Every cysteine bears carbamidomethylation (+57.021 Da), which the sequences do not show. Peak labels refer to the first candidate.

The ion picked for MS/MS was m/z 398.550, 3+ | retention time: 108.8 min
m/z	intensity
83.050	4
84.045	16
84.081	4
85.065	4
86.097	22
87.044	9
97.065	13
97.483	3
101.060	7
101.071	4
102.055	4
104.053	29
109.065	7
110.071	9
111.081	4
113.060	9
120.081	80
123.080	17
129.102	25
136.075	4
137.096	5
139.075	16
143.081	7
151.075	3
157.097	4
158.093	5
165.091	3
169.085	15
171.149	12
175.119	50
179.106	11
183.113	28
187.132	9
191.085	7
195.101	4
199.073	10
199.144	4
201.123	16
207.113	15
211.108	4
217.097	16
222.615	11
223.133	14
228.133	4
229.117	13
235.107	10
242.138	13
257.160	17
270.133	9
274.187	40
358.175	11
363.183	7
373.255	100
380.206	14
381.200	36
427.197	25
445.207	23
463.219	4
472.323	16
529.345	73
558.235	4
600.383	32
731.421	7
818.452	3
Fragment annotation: 175.119 -> y(1); 274.187 -> y(2); 373.255 -> y(3); 187.132 -> y(3)++; 472.323 -> y(4); 529.345 -> y(5); 600.383 -> y(6); 731.421 -> y(7); 818.452 -> y(8); 229.117 -> b(2); 463.219 -> b(4); 158.093 -> y(1)-NH3; 257.160 -> y(2)-NH3; 211.108 -> b(2)-H2O; 358.175 -> b(3)-H2O; 445.207 -> b(4)-H2O; 102.055 -> a(1); 201.123 -> a(2); 129.102 -> int GV-CO; 157.097 -> int GV; 171.149 -> int VV-CO; 199.144 -> int VV; 207.113 -> int FS-CO; 217.097 -> int FS-H2O; 228.133 -> int AGV; 235.107 -> int FS; 84.045 -> imm. E-H2O; 104.053 -> imm. M; 120.081 -> imm. F
Shortlist: {"EVFSMAGVVVR": "99%"}
Backbone bonds with an ion: 9 of 10; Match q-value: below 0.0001; Protein match: Heterogeneous nuclear ribonucleoprotein M (Hnrnpm, Q9D0E1); Protein's organism: Mus musculus; Precursor neutral mass: 1192.628 Da; Order not shown by the fragments: E1-V2

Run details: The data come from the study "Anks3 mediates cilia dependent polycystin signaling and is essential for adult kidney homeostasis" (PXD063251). Sample source (organism): Mus musculus. Enzyme: trypsin. Spectra were acquired on Q Exactive Plus.